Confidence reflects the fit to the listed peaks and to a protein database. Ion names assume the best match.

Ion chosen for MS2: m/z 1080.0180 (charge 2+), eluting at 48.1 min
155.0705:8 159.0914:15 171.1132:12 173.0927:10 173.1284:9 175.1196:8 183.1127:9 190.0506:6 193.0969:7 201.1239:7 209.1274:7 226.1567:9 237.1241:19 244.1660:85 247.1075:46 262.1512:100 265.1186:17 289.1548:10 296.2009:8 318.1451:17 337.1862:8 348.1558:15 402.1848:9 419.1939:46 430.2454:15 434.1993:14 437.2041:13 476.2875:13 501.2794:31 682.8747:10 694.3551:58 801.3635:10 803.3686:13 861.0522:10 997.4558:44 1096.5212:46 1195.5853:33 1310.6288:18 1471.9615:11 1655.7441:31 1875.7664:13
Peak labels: 175.1196 y1 +R, 262.1512 y2 +S, 434.1993 y4 +GD, 694.3551 y6 +FI, 997.4558 y9 +STD, 1096.5212 y10 +V, 1195.5853 y11 +V, 1310.6288 y12 +D, 1655.7441 y15 +TED, 171.1132 b2 +GI, 237.1241 internal YT-CO, 247.1075 internal YT-H2O, 265.1186 internal YT
Rank 1: GILGYTEDDVVSTDFIGDSR [0.99]
Formula: C93H143N23O36
Calculated mass: 2158.0066 Da
Error: +6.9 ppm
Matched intensity: 51%
Cleavages seen: 10 of 19
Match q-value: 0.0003
Order not shown by the fragments: G1-I2, L3-Y5, T6-D8, S12-D14, F15-I16, G17-D18

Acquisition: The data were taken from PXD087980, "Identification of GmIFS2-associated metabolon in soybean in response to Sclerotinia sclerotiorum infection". The sample comes from Glycine max. Sample details: strain: Williams 82; material: stem; genotype: GmIFS2-YFP transgenic; treatment: Sclerotinia sclerotiorum infection; extract: anti-GFP co-immunoprecipitation. enzyme=trypsin. Tandem mass spectra were obtained on Q Exactive.